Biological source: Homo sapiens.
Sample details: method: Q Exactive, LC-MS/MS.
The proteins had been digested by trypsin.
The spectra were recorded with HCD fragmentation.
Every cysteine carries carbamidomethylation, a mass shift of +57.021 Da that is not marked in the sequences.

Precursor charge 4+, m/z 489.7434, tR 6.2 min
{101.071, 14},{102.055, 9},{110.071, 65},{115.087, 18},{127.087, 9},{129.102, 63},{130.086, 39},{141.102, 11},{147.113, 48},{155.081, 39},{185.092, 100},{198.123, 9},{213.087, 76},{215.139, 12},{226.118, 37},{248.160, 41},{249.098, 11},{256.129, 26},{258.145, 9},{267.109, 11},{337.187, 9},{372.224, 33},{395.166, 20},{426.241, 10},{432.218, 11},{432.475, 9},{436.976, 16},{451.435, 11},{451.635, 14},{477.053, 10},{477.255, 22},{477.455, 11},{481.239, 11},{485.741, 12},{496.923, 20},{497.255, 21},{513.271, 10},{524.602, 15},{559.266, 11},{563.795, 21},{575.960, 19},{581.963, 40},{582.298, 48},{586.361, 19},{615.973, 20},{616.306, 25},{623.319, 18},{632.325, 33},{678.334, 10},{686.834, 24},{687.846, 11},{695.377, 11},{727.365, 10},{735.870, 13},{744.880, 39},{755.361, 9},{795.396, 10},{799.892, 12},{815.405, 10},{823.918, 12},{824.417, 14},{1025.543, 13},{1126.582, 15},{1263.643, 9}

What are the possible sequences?
1) PDPGTPQHTSSRPPEPQK: 0.99

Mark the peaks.
y1 = 147.113, y3 = 372.224, y6 = 695.377, y7++ = 426.241, y9 = 1025.543, y9++ = 513.271, y10 = 1126.582, y10++ = 563.795, y11 = 1263.643, y11++ = 632.325, y13++ = 744.880, y13+++ = 496.923, y15++ = 823.918, y16+++ = 581.963, b2 = 213.087, y1-H2O = 129.102, y1-NH3 = 130.086, y2-NH3 = 258.145, y11-H2O++ = 623.319, y12-NH3++ = 687.846, y13-H2O++ = 735.870, y15-NH3++ = 815.405, a2 = 185.092, PG-CO internal = 127.087, PG internal = 155.081, PQ-CO internal = 198.123, PQ internal = 226.118, PGT internal = 256.129, TSSR internal = 432.218, PGTPQ internal = 481.239, imm(Q) = 101.071, imm(E) = 102.055, imm(H) = 110.071, y13+++ iso1 = 497.255, y16+++ iso1 = 582.298, y15++ iso1 = 824.417

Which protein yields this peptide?
Tight junction protein 2 (TJP2, Q9UDY2), residues 1127 to 1144.

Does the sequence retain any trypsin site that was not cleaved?
It has none.

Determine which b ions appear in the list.
b2.